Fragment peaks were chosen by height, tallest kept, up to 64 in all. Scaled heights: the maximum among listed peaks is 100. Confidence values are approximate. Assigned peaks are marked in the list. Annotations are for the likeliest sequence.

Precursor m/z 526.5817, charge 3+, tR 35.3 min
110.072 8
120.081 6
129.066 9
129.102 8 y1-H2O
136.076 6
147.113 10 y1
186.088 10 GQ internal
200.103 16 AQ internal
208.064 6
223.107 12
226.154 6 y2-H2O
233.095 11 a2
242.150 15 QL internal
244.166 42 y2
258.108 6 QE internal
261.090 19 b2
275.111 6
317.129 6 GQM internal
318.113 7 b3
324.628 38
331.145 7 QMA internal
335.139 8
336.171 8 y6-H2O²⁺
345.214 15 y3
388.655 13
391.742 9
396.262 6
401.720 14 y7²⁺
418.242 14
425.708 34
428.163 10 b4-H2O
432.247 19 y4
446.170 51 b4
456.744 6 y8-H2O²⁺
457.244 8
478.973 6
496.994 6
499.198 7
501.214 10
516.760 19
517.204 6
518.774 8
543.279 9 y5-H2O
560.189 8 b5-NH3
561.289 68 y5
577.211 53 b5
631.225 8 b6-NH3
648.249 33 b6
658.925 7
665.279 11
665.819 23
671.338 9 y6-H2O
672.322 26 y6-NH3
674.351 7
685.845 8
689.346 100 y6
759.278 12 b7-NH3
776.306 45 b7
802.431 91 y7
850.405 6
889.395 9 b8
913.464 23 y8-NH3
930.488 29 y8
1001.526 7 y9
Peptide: MEGQMAQLQESTPK, 99%
Molecular formula: C64H108N18O24S2 | Theoretical neutral mass: 1576.7225 Da | Intensity explained: 73% | Species: Homo sapiens | Observed mass: 1576.723 Da

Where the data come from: Species: Homo sapiens. Fragmentation mode: HCD.